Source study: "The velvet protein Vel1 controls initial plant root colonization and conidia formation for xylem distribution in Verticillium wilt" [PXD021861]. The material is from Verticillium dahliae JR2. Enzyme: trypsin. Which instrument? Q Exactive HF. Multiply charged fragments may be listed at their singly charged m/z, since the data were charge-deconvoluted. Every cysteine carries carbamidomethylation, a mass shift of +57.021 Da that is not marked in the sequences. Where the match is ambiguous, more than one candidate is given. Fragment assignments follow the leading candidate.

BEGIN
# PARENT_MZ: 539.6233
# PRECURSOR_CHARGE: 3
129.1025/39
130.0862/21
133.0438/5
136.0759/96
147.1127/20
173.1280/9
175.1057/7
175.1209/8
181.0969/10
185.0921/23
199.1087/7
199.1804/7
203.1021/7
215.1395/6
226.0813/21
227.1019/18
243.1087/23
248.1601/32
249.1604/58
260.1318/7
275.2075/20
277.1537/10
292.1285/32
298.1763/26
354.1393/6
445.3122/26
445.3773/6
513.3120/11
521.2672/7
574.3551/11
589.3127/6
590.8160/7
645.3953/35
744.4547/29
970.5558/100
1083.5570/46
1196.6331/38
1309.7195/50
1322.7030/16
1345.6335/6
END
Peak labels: 129.1025 = y1-H2O | 130.0862 = y1-NH3 | 136.0759 = Y immonium | 147.1127 = y1 | 199.1087 = internal-PE-CO | 227.1019 = internal-PE | 243.1087 = internal-QN | 249.1604 = a2 | 275.2075 = y2 | 277.1537 = b2 | 292.1285 = internal-YQ | 445.3122 = y4 | 574.3551 = y5 | 645.3953 = y6 | 744.4547 = y7 | 970.5558 = y9 | 1322.7030 = y12-H2O
Sequence: IYQNQPEVAEGIKK 0.90
Modifications: none; Elemental formula: C72H117N19O23; Theoretical neutral mass: 1615.8570 Da; Share of listed intensity explained: 61%; Bonds covered: 8 of 13; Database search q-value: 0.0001; Measured neutral mass: 1615.848 Da; Order not shown by the fragments: I1-Y2, Q3-Q5, P6-E7, G11-I12